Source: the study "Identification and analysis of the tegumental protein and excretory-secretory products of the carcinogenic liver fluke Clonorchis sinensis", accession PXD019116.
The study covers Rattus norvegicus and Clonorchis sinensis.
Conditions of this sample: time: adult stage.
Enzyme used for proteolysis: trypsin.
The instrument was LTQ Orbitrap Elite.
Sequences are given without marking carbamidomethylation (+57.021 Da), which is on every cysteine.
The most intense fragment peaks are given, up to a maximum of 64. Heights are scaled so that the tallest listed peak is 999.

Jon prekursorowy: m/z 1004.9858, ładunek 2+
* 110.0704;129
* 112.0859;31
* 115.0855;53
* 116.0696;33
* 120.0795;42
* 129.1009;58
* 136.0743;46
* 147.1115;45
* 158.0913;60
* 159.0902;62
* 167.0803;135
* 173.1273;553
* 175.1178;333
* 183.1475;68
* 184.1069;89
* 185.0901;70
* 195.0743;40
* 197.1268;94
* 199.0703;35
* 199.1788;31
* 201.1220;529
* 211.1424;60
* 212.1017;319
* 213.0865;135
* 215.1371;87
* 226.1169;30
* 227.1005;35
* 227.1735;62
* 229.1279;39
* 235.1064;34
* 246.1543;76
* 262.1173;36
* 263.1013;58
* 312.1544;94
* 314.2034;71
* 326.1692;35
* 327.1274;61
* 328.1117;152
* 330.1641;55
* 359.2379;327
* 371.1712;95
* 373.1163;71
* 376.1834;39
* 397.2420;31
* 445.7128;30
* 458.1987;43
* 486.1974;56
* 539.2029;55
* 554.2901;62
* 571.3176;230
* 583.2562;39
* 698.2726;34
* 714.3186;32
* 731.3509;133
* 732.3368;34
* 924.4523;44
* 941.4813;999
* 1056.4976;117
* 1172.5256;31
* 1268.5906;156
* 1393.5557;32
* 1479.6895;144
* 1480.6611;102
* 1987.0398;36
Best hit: SLLTDPNPDDPLCPDIAR
Confidence: 99%
PTMs: only the fixed ones
Precursor mass error: -0.1 ppm
Share of listed intensity explained: 82%
Bond coverage: 11 of 17
Neutral mass: 2007.957 Da
Cleavage: one end was not made by the enzyme
Peak identities:
175.1178 → y1 +R
246.1543 → y2 +A
359.2379 → y3 +I
571.3176 → y5 +PD
731.3509 → y6 +C
941.4813 → y8 +PL
1056.4976 → y9 +D
1268.5906 → y11 +PD
1479.6895 → y13 +PN
201.1220 → b2 +SL
314.2034 → b3 +L
158.0913 → y1-NH3
229.1279 → y2-NH3
554.2901 → y5-NH3
714.3186 → y6-NH3
924.4523 → y8-NH3
397.2420 → b4-H2O
173.1273 → a2
183.1475 → int PL-CO
184.1069 → int PN-CO
185.0901 → int DP-CO
197.1268 → int LT-H2O
199.1788 → int LL-CO
211.1424 → int PL
212.1017 → int PN
213.0865 → int DP
215.1371 → int LT
227.1735 → int LL
312.1544 → int LTD-H2O
326.1692 → int DPL
327.1274 → int DPN
328.1117 → int PDD
330.1641 → int LTD
371.1712 → int PLC
373.1163 → int CPD
486.1974 → int DPLC
539.2029 → int PNPDD
698.2726 → int PDDPLC
112.0859 → immonium R-NH3